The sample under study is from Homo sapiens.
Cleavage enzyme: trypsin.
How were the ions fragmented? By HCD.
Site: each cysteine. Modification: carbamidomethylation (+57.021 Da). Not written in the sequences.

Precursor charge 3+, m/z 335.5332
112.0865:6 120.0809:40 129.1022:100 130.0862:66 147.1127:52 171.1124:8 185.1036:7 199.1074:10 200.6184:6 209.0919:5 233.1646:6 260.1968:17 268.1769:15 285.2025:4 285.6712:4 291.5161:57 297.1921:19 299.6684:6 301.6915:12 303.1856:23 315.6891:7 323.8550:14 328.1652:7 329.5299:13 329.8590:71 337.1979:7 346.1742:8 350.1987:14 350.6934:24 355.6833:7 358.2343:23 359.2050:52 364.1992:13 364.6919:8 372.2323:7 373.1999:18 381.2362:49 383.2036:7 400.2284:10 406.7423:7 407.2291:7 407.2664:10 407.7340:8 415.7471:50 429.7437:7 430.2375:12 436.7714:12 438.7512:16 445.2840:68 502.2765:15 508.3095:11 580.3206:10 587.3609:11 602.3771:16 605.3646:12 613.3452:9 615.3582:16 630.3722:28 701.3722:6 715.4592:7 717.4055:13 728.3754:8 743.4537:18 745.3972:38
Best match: N[+0.9840]KRPTFLK, 99%
Calculated mass: 1003.5815 Da
Error: -3.7 ppm
Matched intensity: 64%
Protein: Protein Wnt-7a (WNT7A, O00755)
Position in protein: 246-253
Taxon: Homo sapiens
What each peak is:
112.0865  immonium R-NH3
120.0809  immonium F
129.1022  y1-H2O+
130.0862  y1-NH3+
147.1127  y1+
171.1124  int PT-CO
199.1074  int PT
200.6184  b3++
260.1968  y2+
285.2025  int KR
297.1921  y7+++
299.6684  b5++
303.1856  y5++
328.1652  int PTF-H2O
329.5299  prec-H2O+++
329.8590  prec-NH3+++
346.1742  int PTF
364.1992  b6-H2O++
364.6919  b6-NH3++
372.2323  a3+
373.1999  b6++
381.2362  y6++
383.2036  b3-NH3+
400.2284  b3+
407.2664  y3+
429.7437  b7++
436.7714  y7-NH3++
445.2840  y7++
502.2765  int RPTF
508.3095  y4+
580.3206  b5-H2O+
605.3646  y5+
717.4055  a6+
728.3754  b6-NH3+
743.4537  y6-H2O+
745.3972  b6+